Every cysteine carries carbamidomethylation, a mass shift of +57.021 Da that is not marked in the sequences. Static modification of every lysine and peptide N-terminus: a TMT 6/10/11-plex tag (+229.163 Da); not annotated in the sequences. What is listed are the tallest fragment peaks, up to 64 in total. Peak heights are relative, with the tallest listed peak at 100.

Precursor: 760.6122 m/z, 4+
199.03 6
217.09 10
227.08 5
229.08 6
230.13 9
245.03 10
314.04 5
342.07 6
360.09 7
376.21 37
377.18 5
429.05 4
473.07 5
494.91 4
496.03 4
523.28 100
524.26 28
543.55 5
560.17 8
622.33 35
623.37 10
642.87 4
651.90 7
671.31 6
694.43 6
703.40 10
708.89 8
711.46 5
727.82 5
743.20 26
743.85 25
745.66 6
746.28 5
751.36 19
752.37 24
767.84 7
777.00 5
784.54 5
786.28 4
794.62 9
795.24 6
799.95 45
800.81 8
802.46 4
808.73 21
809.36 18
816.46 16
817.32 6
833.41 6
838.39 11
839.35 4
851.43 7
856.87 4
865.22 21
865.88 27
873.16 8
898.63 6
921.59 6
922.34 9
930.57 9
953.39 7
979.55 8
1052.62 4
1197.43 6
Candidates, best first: {"SSRPS(ph)M(ox)DSEGGSLLLDEDSEVFK": 0.30, "S(ph)SRPSM(ox)DSEGGSLLLDEDSEVFK": 0.30, "SS(ph)RPSM(ox)DSEGGSLLLDEDSEVFK": 0.20, "SSRPSM(ox)DS(ph)EGGSLLLDEDSEVFK": 0.15}
The fragments leave the site open.
From protein: PDZ and LIM domain protein 2 (PDLIM2, Q96JY6) | Residues: 202-224 | Organism: Homo sapiens | Precursor neutral mass: 3038.420 Da
Fragment annotation, taking the likeliest candidate:
376.21: y1
377.18: y1 isotope
494.91: b7-H3PO4++
523.28: y2
524.26: y2 isotope
560.17: b3
622.33: y3
623.37: y3 isotope
703.40: b12-H3PO4++
708.89: b11++
743.20: b12-H2O++
751.36: y4
752.37: b12++
799.95: b13-H2O++
808.73: b13++
816.46: b14-H3PO4++
838.39: y5
839.35: y5 isotope
865.88: b14++
873.16: b15-H3PO4++
922.34: b15++
930.57: b16-H3PO4++
979.55: b16++
1052.62: b18-H3PO4++
1197.43: y8

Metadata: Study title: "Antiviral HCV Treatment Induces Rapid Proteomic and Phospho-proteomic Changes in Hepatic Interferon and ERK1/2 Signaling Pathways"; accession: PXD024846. Sampled organism(s): Homo sapiens. Recorded for this sample: material: liver biopsy; clinical group: chronic hepatitis C virus infection; treatment: before and after direct-acting antiviral therapy mixed in TMT plex. What were the spectra measured on? Orbitrap Fusion. Fragment m/z values are accurate only to about 0.5.